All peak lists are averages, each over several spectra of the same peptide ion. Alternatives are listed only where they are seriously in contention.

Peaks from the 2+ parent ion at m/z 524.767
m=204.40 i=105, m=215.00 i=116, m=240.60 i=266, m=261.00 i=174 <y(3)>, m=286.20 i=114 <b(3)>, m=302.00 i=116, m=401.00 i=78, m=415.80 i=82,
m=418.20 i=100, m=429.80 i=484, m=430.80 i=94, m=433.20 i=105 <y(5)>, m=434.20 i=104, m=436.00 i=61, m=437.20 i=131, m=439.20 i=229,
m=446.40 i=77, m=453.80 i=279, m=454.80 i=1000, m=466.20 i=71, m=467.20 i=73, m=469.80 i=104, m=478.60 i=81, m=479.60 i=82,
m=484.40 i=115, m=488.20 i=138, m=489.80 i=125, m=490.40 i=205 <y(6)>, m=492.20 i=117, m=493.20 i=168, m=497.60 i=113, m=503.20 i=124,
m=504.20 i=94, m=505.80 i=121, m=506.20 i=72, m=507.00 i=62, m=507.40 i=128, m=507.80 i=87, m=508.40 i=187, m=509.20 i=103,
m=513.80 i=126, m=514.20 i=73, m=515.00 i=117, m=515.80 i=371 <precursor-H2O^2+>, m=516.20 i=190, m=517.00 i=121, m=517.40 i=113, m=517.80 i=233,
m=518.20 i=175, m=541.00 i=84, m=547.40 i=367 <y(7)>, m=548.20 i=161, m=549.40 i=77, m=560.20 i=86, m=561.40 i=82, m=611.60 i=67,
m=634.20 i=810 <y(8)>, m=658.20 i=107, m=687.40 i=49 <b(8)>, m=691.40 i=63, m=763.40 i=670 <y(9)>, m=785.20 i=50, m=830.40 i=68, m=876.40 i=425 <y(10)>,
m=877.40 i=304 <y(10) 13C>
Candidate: TAIESGGATGGK
How sure: 0.99
Other possibilities: n/a
Formula: C42H73N13O18
Protein match: Poly [ADP-ribose] polymerase 1 (parp1, Q5RHR0)

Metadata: The sample material stems from Danio rerio. Ion dissociation was performed by CID. Fragment m/z values are accurate only to about 0.5.